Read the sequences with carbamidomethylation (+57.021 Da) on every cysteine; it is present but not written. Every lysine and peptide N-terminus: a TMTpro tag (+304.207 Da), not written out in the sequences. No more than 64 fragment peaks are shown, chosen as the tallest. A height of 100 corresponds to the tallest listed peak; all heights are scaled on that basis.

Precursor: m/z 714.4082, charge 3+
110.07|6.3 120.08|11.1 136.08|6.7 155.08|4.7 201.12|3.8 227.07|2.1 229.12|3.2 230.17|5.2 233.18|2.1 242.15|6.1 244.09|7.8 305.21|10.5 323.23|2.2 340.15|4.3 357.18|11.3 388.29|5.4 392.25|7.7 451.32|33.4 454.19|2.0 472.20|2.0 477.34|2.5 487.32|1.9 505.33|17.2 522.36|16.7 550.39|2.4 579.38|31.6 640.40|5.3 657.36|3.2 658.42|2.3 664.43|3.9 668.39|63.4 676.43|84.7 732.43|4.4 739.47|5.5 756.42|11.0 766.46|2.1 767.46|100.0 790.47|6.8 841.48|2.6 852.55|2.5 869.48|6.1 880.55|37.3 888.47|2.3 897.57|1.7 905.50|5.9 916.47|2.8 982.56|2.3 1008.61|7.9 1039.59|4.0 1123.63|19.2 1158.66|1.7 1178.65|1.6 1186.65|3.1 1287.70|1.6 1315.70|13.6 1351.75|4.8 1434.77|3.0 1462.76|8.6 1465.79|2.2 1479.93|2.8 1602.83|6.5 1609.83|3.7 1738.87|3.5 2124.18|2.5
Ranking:
1. SIYVLQDLDNPGAK - near certain, 99%
Mods: only the fixed ones
Precursor mass error: +0.1 ppm
Bonds covered: 13 of 13
Measured neutral mass: 2140.203 Da
Residues the ladder does not order: none
Interpreted peaks:
136.08 → immonium Y
155.08 → internal PG
201.12 → internal DL-CO
229.12 → internal DL
242.15 → internal LQ
244.09 → internal QD
305.21 → tag ion
357.18 → internal LQD
392.25 → b1
451.32 → y1
472.20 → internal QDLD
477.34 → a2
487.32 → b2-H2O
505.33 → b2
522.36 → y2
579.38 → y3
640.40 → a3
658.42 → y4-H2O
668.39 → b3
676.43 → y4
739.47 → a4
767.46 → b4
790.47 → y5
852.55 → a5
880.55 → b5
888.47 → y6-NH3
905.50 → y6
1008.61 → b6
1123.63 → b7
1351.75 → b9
1465.79 → b10
1602.83 → b12-NH3

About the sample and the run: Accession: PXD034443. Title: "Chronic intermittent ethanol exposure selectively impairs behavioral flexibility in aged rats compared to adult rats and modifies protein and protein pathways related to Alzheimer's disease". The biological material was derived from Rattus norvegicus. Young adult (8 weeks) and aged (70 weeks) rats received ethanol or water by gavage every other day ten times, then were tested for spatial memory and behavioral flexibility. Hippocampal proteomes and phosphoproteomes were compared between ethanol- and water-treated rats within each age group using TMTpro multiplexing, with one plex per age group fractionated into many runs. Experimental condition: material: hippocampus; time: young adult (8 weeks old at start); tmt mix: ethanol gavage and water gavage rats; fraction: 6. The peptides come from proteins digested with trypsin. Acquisition was done on Q Exactive HF.